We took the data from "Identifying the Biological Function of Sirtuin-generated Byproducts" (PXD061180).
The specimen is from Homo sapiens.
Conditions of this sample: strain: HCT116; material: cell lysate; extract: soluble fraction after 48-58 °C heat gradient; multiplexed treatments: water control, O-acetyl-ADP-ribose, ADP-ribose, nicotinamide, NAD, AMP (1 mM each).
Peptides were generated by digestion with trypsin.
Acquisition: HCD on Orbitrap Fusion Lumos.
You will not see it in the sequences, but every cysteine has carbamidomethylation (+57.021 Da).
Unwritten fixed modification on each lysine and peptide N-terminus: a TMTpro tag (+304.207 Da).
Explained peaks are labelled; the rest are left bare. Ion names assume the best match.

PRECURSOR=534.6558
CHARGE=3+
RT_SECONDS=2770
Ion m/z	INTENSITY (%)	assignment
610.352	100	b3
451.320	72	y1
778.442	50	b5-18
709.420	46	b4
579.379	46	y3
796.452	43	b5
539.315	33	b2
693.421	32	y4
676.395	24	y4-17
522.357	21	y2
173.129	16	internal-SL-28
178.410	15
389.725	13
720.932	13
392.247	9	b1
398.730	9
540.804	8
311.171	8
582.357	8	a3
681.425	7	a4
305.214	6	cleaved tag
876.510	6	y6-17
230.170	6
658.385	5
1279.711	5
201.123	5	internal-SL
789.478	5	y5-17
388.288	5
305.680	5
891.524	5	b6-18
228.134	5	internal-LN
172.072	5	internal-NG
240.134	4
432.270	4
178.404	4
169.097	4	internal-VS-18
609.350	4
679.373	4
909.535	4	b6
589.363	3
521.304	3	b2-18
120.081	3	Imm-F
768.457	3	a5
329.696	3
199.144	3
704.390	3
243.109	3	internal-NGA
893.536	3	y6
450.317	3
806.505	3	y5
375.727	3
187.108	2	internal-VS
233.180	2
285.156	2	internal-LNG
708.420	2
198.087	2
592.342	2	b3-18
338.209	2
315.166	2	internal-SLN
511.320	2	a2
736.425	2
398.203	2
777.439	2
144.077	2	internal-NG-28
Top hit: SFAVSLNGAK [99%]
Chemical formula: C60[13C]14H122N14[15N]4O20
Monoisotopic mass: 1600.9434 Da
Matched intensity: 80%
Cleavages seen: 9 of 9
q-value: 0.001
Protein's organism: Homo sapiens
Termini: one end was not made by the enzyme